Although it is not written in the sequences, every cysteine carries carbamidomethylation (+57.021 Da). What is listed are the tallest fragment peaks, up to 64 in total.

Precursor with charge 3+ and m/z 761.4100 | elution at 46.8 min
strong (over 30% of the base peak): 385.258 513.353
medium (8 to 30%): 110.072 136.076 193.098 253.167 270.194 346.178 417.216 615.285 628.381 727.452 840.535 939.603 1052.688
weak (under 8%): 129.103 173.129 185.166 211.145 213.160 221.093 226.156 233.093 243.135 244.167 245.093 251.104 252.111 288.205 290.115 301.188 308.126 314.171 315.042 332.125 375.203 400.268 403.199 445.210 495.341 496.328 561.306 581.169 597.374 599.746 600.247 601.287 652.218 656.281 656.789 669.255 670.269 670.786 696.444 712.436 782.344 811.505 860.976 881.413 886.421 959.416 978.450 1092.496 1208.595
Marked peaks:
244.167 y2 +PK
400.268 y3 +R
513.353 y4 +L
628.381 y5 +D
727.452 y6 +V
840.535 y7 +L
939.603 y8 +V
1052.688 y9 +L
860.976 y16(2+)
129.103 y1-H2O
226.156 y2-H2O
495.341 y4-H2O
496.328 y4-NH3
245.093 b2-H2O
332.125 b3-H2O
445.210 b4-H2O
185.166 internal LV-CO
213.160 internal LV
233.093 internal YS-H2O
251.104 internal YS
252.111 internal NH
270.194 internal LR
110.072 H immonium
136.076 Y immonium
Ranking:
1. [+42.0106]-GYSLVSGGTDNHLVLVDLRPK [fairly high, 90%]
Chemical formula: C101H164N28O32
From protein: Serine hydroxymethyltransferase, mitochondrial (SHMT2, P34897)
Position in protein: 369-389
Taxon: Homo sapiens
Neutral mass: 2281.208 Da

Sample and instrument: Biological source: Homo sapiens. Protein digestion was performed with trypsin. Fragmentation used: HCD.